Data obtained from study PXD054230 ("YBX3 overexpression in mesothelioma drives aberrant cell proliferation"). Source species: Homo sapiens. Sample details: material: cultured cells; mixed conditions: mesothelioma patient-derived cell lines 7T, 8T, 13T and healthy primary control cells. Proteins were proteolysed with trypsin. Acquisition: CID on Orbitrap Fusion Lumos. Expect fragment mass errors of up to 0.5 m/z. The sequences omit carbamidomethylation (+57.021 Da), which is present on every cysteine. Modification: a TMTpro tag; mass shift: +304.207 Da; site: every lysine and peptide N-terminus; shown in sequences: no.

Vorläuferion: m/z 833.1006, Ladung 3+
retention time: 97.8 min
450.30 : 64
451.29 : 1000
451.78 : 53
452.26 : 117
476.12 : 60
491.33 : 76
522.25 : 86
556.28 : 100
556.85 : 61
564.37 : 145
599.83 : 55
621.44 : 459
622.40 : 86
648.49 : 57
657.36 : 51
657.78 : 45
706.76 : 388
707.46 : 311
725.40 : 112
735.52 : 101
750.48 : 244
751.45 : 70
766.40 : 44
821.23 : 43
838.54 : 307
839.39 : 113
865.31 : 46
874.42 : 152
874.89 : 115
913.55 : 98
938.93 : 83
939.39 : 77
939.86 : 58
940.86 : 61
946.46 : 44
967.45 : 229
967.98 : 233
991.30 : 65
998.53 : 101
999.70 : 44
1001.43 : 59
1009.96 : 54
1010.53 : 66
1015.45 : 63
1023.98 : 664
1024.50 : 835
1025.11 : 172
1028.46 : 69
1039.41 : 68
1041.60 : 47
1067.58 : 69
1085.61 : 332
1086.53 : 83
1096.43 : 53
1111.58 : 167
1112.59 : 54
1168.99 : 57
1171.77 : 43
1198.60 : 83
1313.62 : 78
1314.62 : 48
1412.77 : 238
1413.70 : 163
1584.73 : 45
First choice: WYAICLSDVGDYEGIK (0.99)
Bond coverage: 14 of 15
Taxon: Homo sapiens
Order taken from the database: Y2-A3
Ion assignments:
y1 +K	451.29
y2 +I	564.37
y3 +G	621.44
y4 +E	750.48
y5 +Y	913.55
y6 +D	1028.46
y7 +G	1085.61
b1 +W	491.33
b3 +YA	725.40
b4 +I	838.54
b5 +C	998.53
b6 +L	1111.58
b6++	556.28
b7 +S	1198.60
b8 +D	1313.62
b8++	657.36
b9 +V	1412.77
b9++	706.76
b10++ +G	735.52
b11 +D	1584.73
b12++ +Y	874.42
b13++ +E	938.93
b14++ +G	967.45
b15++ +I	1023.98
y6-H2O	1010.53
y7-H2O	1067.58
b8-H2O++	648.49
y3 iso1	622.40
y4 iso1	751.45
b4 iso1	839.39
b5 iso1	999.70
y7 iso1	1086.53
b6 iso1	1112.59
b8 iso1	1314.62
b9 iso1	1413.70